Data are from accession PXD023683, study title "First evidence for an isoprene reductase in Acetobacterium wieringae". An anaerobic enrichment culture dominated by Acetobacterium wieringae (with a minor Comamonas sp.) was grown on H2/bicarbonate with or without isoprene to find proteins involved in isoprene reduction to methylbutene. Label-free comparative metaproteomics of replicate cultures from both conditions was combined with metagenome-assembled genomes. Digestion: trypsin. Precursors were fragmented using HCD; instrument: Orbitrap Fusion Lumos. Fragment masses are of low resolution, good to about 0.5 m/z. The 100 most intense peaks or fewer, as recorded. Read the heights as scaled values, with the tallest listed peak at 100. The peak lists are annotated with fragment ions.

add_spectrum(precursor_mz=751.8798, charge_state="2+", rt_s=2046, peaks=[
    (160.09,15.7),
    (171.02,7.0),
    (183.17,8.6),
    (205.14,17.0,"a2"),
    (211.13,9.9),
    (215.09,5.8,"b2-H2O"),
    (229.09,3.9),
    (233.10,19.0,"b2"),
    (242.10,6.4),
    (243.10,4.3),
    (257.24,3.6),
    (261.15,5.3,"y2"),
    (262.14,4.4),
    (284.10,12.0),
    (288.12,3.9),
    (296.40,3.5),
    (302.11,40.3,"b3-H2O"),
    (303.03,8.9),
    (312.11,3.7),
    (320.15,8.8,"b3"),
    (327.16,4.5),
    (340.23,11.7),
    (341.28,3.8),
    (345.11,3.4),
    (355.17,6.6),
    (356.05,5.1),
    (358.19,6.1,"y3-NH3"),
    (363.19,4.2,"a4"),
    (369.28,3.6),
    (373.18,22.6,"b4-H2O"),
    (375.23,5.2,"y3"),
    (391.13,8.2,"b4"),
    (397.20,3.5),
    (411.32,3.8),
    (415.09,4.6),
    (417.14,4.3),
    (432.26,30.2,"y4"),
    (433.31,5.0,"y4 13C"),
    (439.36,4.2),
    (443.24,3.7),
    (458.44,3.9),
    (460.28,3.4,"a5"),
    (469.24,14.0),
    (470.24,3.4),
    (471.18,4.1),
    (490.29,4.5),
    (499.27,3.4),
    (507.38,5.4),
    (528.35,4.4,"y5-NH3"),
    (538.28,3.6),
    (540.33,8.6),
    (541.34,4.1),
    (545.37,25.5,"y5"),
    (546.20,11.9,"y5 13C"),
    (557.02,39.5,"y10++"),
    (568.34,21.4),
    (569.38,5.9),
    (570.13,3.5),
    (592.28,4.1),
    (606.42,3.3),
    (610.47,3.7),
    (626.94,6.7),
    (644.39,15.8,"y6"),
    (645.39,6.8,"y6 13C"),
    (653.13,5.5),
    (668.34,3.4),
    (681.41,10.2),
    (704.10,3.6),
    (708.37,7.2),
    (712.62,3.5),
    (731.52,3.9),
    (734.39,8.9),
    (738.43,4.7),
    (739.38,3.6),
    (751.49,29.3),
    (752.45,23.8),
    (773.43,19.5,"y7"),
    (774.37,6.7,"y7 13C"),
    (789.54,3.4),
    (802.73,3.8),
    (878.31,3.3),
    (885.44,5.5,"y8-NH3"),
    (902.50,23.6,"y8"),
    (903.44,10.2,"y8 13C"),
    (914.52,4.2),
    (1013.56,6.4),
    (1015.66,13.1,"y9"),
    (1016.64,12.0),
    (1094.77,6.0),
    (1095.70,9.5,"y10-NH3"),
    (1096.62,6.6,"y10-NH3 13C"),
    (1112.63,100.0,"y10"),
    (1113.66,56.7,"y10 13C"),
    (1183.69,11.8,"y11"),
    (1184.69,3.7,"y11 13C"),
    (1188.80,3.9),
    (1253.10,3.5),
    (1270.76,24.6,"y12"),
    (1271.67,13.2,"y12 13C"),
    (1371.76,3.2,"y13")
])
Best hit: MTSAPLEEVIGNNK - 99%
Molecular formula: C63H107N17O23S; Calculated mass: 1501.7446 Da; Explained intensity: 59%; Bonds covered: 12 of 13; Observed mass: 1501.745 Da